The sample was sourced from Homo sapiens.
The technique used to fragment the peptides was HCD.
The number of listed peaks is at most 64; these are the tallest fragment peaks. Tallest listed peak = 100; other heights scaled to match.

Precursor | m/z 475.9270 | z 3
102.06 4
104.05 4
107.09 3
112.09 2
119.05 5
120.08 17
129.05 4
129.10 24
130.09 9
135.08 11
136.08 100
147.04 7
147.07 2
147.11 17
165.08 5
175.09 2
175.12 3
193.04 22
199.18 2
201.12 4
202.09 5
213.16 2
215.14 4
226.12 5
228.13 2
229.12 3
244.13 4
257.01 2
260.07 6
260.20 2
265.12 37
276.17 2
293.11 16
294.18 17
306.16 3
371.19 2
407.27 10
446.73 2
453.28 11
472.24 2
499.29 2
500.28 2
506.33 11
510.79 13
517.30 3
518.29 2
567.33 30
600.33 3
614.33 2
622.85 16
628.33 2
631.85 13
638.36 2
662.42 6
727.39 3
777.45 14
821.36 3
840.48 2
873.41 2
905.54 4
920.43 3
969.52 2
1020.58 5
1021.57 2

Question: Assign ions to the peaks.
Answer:
  120.08 imm. F
  129.10 y1-H2O+
  130.09 y1-NH3+
  136.08 imm. Y
  147.11 y1+
  201.12 int. LD-CO
  213.16 int. VL
  229.12 int. LD
  244.13 int. DK
  265.12 a2+
  276.17 y2-H2O+
  293.11 b2+
  294.18 y2+
  371.19 int. DGVV
  407.27 y3+
  453.28 y8++
  472.24 int. LDKD
  506.33 y4+
  510.79 y9++
  567.33 y10++
  622.85 y11-H2O++
  631.85 y11++
  662.42 y6+
  777.45 y7+
  821.36 b7+
  905.54 y8+
  920.43 b8+
  1020.58 y9+

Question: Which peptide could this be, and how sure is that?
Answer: YQ(deam)LDKDGVVLFK
Est. probability: 0.99
Alternative assignments: none in contention

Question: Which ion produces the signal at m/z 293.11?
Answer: mz=293.11; ion=b2+; description=the first 2 residues (YQ), charge 1+

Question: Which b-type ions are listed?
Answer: b2, b7 and b8.